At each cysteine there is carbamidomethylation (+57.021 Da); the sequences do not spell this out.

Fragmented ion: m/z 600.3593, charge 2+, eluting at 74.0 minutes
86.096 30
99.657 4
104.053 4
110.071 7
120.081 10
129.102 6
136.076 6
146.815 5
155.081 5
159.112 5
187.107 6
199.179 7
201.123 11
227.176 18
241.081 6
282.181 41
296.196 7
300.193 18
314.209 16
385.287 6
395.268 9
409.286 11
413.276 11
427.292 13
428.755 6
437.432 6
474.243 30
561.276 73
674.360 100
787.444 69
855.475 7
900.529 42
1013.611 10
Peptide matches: {"VSLLLLSGQGGR": 0.99}
Molecular formula: C52H94N16O16 | Matched intensity: 85% | Cleavages seen: 6 of 11 | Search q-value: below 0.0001 | Protein match: 3-hydroxyisobutyryl-CoA hydrolase (TGME49_224090, S8GER1) | Position in protein: 194-205 | Protein's organism: Toxoplasma gondii | Precursor neutral mass: 1198.704 Da
Marked peaks:
  674.36 y7
  561.28 y6
  787.44 y8
  900.53 y9
  282.18 b3-H2O
  474.24 y5
  86.10 imm(L/I)
  227.18 LL internal
  300.19 b3
  314.21 SLL internal
  427.29 SLLL internal
  413.28 b4
  201.12 SL internal
  1013.61 y10
  395.27 b4-H2O
  296.20 SLL-H2O internal
  199.18 LL-CO internal
  187.11 b2
  159.11 a2

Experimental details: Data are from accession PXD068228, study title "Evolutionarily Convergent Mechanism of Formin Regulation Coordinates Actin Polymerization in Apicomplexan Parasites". Species of origin: Toxoplasma gondii ME49. Experimental condition: strain: ME49; extract: in-gel tryptic digest. Proteolytic enzyme: trypsin. Mass spectrometer used: Orbitrap Eclipse.